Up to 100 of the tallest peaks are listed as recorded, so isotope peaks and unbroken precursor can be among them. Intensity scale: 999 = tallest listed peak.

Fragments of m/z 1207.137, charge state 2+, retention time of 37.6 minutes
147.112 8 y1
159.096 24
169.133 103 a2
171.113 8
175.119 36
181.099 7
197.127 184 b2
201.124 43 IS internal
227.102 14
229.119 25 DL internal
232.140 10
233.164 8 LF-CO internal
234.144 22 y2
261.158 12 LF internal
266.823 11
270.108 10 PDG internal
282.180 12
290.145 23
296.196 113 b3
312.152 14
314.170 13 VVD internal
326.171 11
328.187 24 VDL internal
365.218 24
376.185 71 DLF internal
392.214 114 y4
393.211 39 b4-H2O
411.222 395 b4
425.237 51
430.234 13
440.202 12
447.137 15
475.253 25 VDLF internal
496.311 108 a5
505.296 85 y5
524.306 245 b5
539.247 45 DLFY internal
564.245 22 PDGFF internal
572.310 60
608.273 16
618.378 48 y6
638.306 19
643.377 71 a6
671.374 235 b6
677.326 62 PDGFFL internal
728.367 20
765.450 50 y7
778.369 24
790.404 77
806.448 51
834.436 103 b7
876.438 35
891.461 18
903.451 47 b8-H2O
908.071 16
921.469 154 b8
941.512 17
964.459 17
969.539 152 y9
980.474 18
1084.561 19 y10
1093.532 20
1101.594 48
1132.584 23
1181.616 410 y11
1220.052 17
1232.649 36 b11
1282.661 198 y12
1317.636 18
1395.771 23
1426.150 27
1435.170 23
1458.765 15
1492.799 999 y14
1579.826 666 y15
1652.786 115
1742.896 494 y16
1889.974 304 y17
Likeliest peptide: PVVDLFYSPITPDGFFLISASK
Assignment confidence: 0.99
Mods: none
Formula: C117H173N23O32
Calculated monoisotopic mass: 2412.2617 Da
Matched intensity: 85%
Bonds covered: 17 of 21
Residues whose order the peaks leave open: P1-V2, P9-I10, G14-F15, S19-A20

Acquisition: The sample material stems from Arabidopsis thaliana. The digest was prepared with trypsin.